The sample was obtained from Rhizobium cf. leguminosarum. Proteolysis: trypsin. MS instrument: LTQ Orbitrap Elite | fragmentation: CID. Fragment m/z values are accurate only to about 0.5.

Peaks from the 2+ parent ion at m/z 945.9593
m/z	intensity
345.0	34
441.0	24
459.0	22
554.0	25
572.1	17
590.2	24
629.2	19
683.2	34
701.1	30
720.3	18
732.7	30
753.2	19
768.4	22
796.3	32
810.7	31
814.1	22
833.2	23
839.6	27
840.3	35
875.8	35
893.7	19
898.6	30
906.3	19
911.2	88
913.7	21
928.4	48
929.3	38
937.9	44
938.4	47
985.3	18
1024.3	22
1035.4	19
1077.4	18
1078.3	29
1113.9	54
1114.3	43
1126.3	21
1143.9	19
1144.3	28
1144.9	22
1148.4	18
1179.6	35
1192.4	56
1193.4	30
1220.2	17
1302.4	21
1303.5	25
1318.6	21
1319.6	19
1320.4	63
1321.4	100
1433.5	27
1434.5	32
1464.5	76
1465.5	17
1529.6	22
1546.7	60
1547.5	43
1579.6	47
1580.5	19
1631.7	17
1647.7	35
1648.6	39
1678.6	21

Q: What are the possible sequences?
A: ALSWIQDDELM[Oxidation]EVTPK (prob. 0.99)

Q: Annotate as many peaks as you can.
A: y3 (345.0) | y6 (720.3) | y7 (833.2) | y9 (1077.4) | y10 (1192.4) | y11 (1320.4) | y12 (1433.5) | y13^2 (810.7) | b7 (814.1) | b11 (1318.6) | b13 (1546.7) | b14 (1647.7) | y11-18 (1302.4) | y11-17 (1303.5) | b7-18 (796.3) | b13-17 (1529.6) | y10+i (1193.4) | b11+i (1319.6) | b14+i (1648.6)